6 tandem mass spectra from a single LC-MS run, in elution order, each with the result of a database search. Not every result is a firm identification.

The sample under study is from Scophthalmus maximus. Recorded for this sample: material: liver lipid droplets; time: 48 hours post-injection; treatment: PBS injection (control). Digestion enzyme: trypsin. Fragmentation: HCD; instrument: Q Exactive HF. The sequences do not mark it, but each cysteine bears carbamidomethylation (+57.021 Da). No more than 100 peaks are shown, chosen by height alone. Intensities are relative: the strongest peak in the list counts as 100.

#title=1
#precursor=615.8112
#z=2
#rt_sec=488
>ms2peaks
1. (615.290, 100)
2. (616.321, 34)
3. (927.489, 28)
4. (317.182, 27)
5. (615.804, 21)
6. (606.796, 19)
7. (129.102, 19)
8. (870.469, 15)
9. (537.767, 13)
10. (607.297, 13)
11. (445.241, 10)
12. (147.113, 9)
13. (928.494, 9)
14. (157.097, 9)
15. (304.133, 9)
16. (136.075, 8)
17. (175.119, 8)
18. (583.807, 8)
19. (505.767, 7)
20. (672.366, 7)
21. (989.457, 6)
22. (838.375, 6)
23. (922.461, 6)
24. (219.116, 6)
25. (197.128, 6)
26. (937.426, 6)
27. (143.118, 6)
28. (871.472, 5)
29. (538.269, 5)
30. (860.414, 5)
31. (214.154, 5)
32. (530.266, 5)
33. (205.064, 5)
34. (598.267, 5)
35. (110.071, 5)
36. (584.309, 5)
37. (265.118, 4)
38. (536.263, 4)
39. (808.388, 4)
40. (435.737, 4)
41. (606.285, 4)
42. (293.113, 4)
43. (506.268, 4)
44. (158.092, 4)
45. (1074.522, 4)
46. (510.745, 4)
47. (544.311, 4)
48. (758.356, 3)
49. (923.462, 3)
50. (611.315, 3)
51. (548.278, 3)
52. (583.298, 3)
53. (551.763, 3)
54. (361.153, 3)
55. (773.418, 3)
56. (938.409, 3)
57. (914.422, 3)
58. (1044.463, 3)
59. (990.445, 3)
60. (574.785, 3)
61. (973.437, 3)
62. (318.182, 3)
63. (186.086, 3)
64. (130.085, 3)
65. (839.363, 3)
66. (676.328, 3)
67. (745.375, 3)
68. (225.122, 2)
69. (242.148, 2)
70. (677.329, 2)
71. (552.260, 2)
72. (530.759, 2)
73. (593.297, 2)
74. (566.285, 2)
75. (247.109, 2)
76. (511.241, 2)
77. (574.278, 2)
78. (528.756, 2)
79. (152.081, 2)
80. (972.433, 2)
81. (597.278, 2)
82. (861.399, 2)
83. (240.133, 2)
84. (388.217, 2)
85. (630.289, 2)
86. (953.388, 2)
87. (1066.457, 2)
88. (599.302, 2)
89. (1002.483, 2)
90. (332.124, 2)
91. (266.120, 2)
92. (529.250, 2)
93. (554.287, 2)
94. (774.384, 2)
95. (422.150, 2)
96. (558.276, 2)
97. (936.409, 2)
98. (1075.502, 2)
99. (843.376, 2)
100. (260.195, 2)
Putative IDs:
  GVM(ox)GPTGAVGAP(ox)GK | 75%
Marked peaks: 147.11 y(1) +K, 317.18 y(3) +P(ox)G, 388.22 y(4) +A, 445.24 y(5) +G, 544.31 y(6) +V, 672.37 y(8) +GA, 773.42 y(9) +T, 870.47 y(10) +P, 435.74 y(10)^2, 927.49 y(11) +G, 1074.52 y(12) +M(ox), 537.77 y(12)^2, 157.10 b(2) +GV, 304.13 b(3) +M(ox), 361.15 b(4) +G, 130.09 y(1)-NH3, 505.77 y(12)-CH4SO^2, 528.76 y(12)-H2O^2, 529.25 y(12)-NH3^2, 240.13 b(3)-CH4SO, 598.27 b(7)-H2O, 129.10 a(2), 205.06 M(ox)G internal, 219.12 VM(ox)-CO internal, 247.11 VM(ox) internal, 318.18 y(3) iso1, 506.27 y(12)-CH4SO^2 iso1, 538.27 y(12)^2 iso1, 871.47 y(10) iso1, 928.49 y(11) iso1

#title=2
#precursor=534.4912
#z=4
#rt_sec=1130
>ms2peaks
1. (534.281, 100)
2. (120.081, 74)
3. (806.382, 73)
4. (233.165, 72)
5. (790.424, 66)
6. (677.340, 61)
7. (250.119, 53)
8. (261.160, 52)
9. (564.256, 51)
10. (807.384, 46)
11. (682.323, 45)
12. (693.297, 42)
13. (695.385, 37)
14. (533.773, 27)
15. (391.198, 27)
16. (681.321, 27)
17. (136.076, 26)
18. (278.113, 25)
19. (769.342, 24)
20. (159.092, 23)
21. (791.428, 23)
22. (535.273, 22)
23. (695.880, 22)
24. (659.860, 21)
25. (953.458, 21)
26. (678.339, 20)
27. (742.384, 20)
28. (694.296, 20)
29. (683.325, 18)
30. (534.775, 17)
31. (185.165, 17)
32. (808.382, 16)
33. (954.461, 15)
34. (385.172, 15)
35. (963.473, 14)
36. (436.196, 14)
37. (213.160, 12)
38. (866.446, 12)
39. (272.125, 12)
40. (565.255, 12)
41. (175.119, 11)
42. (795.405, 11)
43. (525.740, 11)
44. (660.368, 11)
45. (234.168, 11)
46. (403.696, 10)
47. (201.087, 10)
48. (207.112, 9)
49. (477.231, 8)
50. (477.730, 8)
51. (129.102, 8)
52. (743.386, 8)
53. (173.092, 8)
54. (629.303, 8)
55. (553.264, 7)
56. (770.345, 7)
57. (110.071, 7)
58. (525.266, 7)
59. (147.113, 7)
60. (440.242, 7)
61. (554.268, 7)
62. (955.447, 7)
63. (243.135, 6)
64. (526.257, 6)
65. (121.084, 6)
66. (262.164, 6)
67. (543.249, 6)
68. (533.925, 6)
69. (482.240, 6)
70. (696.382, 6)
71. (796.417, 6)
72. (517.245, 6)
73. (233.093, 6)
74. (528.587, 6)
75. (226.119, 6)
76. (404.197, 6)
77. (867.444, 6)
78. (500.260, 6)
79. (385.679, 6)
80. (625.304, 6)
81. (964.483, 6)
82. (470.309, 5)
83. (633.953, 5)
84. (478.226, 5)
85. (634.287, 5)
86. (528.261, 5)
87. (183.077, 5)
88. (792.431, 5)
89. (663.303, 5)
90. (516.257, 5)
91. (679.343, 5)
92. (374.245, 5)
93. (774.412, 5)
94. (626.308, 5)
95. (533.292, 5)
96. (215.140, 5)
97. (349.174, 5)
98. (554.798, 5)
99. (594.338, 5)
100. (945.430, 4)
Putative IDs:
  FSTLDRDQDTWPEHCAR selected as M+1 | 50%
Marked peaks: 175.12 y(1) +R, 543.25 y(4) +HCA, 272.13 y(4)^2, 769.34 y(6) +PE, 385.17 y(6)^2, 633.95 y(15)^3, 564.26 b(5), 482.24 b(8)^2 +RDQ, 945.43 b(8)-H2O, 207.11 a(2), 110.07 imm H, 120.08 imm F, 159.09 imm W, 121.08 imm F iso1, 565.26 b(5) iso1, 634.29 y(15)^3 iso1, 770.35 y(6) iso1

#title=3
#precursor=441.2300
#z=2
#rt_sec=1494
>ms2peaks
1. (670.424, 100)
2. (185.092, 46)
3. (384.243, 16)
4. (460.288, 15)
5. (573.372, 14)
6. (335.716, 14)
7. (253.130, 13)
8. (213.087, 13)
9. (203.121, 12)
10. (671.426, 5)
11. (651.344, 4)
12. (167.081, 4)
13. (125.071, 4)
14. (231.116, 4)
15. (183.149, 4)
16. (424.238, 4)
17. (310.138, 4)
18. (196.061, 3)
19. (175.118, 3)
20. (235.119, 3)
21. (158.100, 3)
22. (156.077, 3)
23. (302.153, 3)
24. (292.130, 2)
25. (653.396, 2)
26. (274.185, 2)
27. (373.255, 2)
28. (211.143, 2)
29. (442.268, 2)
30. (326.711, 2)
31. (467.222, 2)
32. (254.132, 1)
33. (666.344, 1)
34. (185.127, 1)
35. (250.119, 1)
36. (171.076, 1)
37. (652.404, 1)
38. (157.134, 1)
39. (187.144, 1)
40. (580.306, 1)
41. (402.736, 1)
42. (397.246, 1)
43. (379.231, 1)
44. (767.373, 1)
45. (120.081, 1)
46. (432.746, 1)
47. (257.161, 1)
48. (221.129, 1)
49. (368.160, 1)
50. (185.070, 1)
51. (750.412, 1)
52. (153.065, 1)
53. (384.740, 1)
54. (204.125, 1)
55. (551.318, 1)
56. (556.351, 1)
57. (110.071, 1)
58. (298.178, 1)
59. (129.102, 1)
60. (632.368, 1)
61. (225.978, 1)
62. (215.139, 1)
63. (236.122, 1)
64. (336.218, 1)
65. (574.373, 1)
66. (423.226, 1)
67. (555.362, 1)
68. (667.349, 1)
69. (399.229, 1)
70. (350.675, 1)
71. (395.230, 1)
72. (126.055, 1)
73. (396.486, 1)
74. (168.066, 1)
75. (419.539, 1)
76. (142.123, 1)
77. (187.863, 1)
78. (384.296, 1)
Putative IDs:
  MVAIVDPH | 80%
Marked peaks: 156.08 y(1) +H, 253.13 y(2) +P, 368.16 y(3) +D, 467.22 y(4) +V, 580.31 y(5) +I, 651.34 y(6) +A, 750.41 y(7) +V, 231.12 b(2) +MV, 302.15 b(3) +A, 235.12 y(2)-H2O, 203.12 a(2), 110.07 imm H, 204.13 a(2) iso1, 236.12 y(2)-H2O iso1, 254.13 y(2) iso1

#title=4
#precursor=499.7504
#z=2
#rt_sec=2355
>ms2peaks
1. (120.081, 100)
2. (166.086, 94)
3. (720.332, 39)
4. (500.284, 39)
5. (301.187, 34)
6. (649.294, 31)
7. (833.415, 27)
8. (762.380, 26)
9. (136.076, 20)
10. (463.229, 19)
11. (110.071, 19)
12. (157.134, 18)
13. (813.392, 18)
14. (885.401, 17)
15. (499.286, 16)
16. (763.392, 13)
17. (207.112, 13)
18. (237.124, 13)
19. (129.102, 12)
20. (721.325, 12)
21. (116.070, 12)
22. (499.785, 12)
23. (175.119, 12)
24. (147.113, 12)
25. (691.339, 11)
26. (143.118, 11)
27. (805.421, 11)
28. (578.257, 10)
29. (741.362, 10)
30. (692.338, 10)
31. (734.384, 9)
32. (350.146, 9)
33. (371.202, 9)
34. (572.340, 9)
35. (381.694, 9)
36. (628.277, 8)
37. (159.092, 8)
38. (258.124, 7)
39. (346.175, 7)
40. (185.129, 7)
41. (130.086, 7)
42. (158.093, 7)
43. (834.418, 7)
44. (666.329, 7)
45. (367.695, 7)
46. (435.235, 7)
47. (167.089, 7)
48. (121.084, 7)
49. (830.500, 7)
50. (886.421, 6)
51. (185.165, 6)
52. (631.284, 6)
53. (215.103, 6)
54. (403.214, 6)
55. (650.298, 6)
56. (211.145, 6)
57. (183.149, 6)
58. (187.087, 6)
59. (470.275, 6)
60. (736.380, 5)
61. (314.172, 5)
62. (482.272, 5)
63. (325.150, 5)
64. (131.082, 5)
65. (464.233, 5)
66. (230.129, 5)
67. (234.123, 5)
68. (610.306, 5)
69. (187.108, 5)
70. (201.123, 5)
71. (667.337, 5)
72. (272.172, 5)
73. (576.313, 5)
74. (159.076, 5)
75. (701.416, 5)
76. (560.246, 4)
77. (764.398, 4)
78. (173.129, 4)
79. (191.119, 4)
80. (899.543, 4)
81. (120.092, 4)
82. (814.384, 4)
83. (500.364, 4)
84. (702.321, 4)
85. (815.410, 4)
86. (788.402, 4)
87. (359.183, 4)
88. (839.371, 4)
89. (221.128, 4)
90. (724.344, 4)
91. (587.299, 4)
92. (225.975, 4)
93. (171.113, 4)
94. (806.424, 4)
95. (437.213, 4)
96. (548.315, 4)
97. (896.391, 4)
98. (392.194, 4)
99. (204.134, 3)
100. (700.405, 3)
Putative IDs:
  IPDHLDAAF | 99%
Backbone bonds with an ion: 7 of 8 | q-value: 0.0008
Marked peaks: 166.09 y(1) +F, 237.12 y(2) +A, 885.40 y(8), 211.15 b(2) +IP, 463.23 b(4) +DH, 576.31 b(5) +L, 691.34 b(6) +D, 346.18 b(6)^2, 762.38 b(7) +A, 381.69 b(7)^2, 833.42 b(8) +A, 815.41 b(8)-H2O, 183.15 a(2), 435.24 a(4), 548.32 a(5), 734.38 a(7), 805.42 a(8), 350.15 PDH internal, 437.21 HLDA internal, 578.26 PDHLD internal, 649.29 PDHLDA internal, 110.07 imm H, 120.08 imm F, 121.08 imm F iso1, 167.09 y(1) iso1, 464.23 b(4) iso1, 650.30 PDHLDA internal iso1, 692.34 b(6) iso1, 806.42 a(8) iso1, 834.42 b(8) iso1

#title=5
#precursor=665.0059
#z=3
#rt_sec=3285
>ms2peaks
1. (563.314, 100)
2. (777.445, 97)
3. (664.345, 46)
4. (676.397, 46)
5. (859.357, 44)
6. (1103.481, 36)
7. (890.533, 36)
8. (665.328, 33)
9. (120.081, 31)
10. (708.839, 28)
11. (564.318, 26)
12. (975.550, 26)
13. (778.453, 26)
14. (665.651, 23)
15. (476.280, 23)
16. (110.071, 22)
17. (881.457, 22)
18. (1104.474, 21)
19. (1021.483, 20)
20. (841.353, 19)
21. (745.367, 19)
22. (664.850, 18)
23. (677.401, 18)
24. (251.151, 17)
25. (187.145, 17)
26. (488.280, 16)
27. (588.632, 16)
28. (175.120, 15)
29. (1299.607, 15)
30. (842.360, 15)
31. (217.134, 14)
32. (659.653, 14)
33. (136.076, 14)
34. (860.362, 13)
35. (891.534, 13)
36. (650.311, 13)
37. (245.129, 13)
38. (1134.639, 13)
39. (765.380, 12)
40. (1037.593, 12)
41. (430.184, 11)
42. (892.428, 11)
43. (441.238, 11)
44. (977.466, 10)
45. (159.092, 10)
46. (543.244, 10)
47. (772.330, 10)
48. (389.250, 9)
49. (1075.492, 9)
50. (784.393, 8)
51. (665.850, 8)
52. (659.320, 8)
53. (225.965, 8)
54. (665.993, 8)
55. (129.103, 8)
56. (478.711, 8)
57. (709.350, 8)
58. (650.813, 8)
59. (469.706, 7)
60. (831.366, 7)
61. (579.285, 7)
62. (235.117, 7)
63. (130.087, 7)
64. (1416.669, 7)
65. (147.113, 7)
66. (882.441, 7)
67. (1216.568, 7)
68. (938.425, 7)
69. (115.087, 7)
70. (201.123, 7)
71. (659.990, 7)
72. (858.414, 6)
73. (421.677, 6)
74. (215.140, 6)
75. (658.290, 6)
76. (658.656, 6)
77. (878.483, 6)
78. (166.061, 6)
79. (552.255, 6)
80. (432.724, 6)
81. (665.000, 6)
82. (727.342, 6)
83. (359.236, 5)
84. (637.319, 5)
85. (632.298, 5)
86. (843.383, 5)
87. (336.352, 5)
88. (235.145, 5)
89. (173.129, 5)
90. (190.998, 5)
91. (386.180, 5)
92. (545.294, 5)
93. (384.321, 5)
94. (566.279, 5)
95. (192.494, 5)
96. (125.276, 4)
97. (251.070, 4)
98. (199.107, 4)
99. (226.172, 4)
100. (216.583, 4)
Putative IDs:
  IHYEN(deam)NSPFLTISSITR | 85%
  IHYENN(deam)SPFLTISSITR | 10%
Same sequence; the site is what is uncertain.
Backbone bonds with an ion: 12 of 16 | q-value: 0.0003
Marked peaks for the first candidate: 175.12 y(1) +R, 389.25 y(3) +IT, 476.28 y(4) +S, 563.31 y(5) +S, 676.40 y(6) +I, 777.45 y(7) +T, 890.53 y(8) +L, 1037.59 y(9) +F, 1134.64 y(10) +P, 251.15 b(2) +IH, 658.29 b(5) +YEN(deam), 772.33 b(6) +N, 859.36 b(7) +S, 430.18 b(7)^2, 478.71 b(8)^2 +P, 1103.48 b(9) +F, 552.26 b(9)^2, 1216.57 b(10) +L, 659.32 b(11)^2 +T, 545.29 y(5)-H2O, 841.35 b(7)-H2O, 421.68 b(7)-NH3^2, 469.71 b(8)-H2O^2, 543.24 b(9)-H2O^2, 1299.61 b(11)-H2O, 650.31 b(11)-H2O^2, 831.37 a(7), 1075.49 a(9), 173.13 IS-CO internal, 187.15 LT-CO internal, 201.12 IS internal, 215.14 LT internal, 217.13 PF-CO internal, 245.13 PF internal, 110.07 imm H, 120.08 imm F, 136.08 imm Y, 564.32 y(5) iso1, 650.81 b(11)-H2O^2 iso1, 677.40 y(6) iso1, 778.45 y(7) iso1, 842.36 b(7)-H2O iso1, 860.36 b(7) iso1, 891.53 y(8) iso1

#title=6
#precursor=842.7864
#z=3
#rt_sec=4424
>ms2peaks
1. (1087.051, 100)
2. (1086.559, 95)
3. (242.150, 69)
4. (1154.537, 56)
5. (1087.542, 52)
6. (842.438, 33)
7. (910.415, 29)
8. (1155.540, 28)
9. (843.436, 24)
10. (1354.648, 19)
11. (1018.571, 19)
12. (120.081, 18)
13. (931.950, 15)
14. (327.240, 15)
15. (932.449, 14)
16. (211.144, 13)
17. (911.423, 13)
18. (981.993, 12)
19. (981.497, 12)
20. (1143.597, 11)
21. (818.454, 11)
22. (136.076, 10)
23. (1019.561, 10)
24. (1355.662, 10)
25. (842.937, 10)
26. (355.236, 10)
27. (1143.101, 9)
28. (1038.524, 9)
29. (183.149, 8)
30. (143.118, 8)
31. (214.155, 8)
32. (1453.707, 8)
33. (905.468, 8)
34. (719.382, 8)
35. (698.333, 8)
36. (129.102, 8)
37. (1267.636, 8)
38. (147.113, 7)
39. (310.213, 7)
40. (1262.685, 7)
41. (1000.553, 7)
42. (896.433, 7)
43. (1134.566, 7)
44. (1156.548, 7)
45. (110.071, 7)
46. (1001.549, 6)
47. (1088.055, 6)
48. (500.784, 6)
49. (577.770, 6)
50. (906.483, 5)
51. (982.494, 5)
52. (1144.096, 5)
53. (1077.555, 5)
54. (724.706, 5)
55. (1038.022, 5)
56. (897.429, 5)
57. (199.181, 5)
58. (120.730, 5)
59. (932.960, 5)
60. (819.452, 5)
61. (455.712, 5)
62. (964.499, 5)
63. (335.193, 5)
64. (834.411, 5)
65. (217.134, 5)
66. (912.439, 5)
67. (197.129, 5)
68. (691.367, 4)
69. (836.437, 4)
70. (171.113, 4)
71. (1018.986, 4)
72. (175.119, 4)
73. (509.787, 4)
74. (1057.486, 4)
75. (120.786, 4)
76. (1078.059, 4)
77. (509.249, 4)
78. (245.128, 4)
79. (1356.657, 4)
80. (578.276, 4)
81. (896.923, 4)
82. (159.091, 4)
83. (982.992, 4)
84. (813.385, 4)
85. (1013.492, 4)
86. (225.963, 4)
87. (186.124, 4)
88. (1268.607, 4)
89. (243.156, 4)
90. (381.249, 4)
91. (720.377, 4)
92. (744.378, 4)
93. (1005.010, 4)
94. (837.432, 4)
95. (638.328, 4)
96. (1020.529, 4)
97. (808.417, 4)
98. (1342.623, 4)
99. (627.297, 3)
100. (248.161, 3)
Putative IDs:
  AGILPLVAGSGHVSLPFPDAYESTK | 90%
Backbone bonds with an ion: 17 of 24 | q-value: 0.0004
Marked peaks: 147.11 y(1) +K, 248.16 y(2) +T, 335.19 y(3) +S, 627.30 y(5) +YE, 698.33 y(6) +A, 910.42 y(8) +PD, 455.71 y(8)^2, 1057.49 y(9) +F, 1154.54 y(10) +P, 577.77 y(10)^2, 1267.64 y(11) +L, 1354.65 y(12) +S, 1453.71 y(13) +V, 896.43 y(17)^2, 931.95 y(18)^2 +A, 981.50 y(19)^2 +V, 1038.02 y(20)^2 +L, 1086.56 y(21)^2 +P, 1143.10 y(22)^2 +L, 242.15 b(3) +AGI, 355.24 b(4) +L, 129.10 y(1)-H2O, 159.09 y(3)-H2O^2, 1077.56 y(21)-H2O^2, 1134.57 y(22)-NH3^2, 214.16 a(3), 327.24 a(4), 143.12 GI-CO internal, 171.11 GI internal, 183.15 LP-CO internal, 211.14 LP internal, 217.13 PF-CO internal, 245.13 PF internal, 310.21 PLV internal, 381.25 GILP internal, 110.07 imm H, 120.08 imm F, 136.08 imm Y, 578.28 y(10)^2 iso1, 911.42 y(8) iso1, 932.45 y(18)^2 iso1, 981.99 y(19)^2 iso1, 982.49 y(19)^2 iso2, 982.99 y(19)^2 iso3, 1038.52 y(20)^2 iso1, 1078.06 y(21)-H2O^2 iso1, 1087.05 y(21)^2 iso1, 1143.60 y(22)^2 iso1, 1144.10 y(22)^2 iso2, 1155.54 y(10) iso1, 1156.55 y(10) iso2, 1355.66 y(12) iso1, 1356.66 y(12) iso2